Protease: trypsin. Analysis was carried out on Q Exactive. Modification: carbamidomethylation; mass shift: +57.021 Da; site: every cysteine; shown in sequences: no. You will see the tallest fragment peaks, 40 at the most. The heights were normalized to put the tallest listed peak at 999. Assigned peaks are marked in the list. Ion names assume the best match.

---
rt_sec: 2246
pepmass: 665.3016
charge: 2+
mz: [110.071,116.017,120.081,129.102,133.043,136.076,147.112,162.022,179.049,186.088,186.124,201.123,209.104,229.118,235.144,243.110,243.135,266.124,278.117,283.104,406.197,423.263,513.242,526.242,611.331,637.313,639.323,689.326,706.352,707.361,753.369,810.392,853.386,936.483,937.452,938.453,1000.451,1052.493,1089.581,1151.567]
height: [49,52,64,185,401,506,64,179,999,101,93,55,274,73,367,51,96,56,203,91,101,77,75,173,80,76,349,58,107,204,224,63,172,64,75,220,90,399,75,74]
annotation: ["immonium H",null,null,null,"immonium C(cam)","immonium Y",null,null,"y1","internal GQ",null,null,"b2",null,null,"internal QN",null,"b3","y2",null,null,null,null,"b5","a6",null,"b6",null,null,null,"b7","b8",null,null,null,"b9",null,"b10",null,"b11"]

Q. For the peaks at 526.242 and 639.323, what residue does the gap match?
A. A residue mass of 113.084, that of leucine or isoleucine (L/I), matches the observed gap of 113.081.

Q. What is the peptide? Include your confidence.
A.
1. AHGPYINGQNVC - 0.99